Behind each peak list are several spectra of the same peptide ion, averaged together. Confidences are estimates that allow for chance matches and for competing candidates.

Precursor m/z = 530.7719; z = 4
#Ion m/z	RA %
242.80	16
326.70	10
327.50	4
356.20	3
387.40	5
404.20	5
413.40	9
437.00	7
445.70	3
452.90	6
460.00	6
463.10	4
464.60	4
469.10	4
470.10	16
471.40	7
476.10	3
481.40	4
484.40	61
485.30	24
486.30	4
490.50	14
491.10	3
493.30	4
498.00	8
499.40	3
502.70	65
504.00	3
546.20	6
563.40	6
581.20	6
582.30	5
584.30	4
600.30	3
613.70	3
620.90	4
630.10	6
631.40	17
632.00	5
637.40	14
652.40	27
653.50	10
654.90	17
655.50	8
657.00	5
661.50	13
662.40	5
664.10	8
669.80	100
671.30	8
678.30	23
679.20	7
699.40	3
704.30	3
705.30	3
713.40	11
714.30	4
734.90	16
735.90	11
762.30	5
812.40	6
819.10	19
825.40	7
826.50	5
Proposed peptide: LPEEDEVFDKHEPAPLVR [99%]
Mods: none
Molecular formula: C95H146N24O31
Intensity explained: 55%
Bonds covered: 8 of 17
Protein: Phosphoribosylformylglycinamidine synthase (ade3, O14228)
Organism: Schizosaccharomyces pombe
Interpreted peaks:
ion	m/z
y3 +LVR	387.40
y4 +P	484.40
y4^2+	242.80
y6 +PA	652.40
y6^2+	326.70
y11^2+	654.90
y12^3+ +V	470.10
y16^3+	637.40
y17^3+ +P	669.80
b5	584.30
b6 +E	713.40
b7 +V	812.40
b12^2+	734.90
b12^3+	490.50
b14^2+ +PA	819.10
b11-H2O^2+	661.50
y4 13C	485.30
y6 13C	653.50
b6 13C	714.30

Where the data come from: The sample was taken from Schizosaccharomyces pombe. Fragmentation by CID. Low-resolution MS/MS; allow 0.5 m/z on fragment masses.